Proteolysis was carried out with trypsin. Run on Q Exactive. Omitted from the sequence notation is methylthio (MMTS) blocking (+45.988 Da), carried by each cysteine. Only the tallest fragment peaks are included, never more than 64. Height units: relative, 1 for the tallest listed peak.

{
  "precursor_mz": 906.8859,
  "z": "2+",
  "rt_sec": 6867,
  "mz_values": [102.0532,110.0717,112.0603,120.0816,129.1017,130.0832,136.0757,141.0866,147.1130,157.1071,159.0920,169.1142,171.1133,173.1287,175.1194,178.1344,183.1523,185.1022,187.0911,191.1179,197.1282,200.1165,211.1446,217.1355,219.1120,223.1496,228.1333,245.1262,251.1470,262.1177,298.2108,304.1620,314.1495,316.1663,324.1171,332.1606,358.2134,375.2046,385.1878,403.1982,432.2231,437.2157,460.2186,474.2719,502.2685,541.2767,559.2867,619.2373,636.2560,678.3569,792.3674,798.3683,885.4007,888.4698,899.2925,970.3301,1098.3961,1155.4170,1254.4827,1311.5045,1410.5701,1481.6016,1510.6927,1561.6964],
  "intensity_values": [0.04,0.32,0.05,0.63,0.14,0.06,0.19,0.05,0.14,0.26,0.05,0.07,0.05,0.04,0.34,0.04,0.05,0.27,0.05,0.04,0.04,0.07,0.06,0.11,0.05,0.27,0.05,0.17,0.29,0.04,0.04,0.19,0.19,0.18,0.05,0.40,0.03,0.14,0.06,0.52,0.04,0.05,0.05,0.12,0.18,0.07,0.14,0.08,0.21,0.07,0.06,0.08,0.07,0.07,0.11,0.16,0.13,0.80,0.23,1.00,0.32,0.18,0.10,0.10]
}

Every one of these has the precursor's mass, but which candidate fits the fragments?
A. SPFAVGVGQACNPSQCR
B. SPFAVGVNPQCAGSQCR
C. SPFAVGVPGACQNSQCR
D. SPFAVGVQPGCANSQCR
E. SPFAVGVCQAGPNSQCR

A, that is, SPFAVGVGQACNPSQCR.

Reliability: 0.99
Matched peaks:
ion	m/z
y1+	175.1194
y2+	324.1171
y5+	636.2560
y7+	899.2925
y8+	970.3301
y9+	1098.3961
y10+	1155.4170
y11+	1254.4827
y12+	1311.5045
y13+	1410.5701
y14+	1481.6016
b3+	332.1606
b4+	403.1982
b5+	502.2685
b6+	559.2867
y1-H2O+	157.1071
y5-NH3+	619.2373
b3-H2O+	314.1495
b4-H2O+	385.1878
b6-H2O+	541.2767
a3+	304.1620
a4+	375.2046
a5+	474.2719
int. AV	171.1133
int. FA-CO	191.1179
int. PF-CO	217.1355
int. FA	219.1120
int. AVG	228.1333
int. PF	245.1262
int. PFA	316.1663
imm. F	120.0816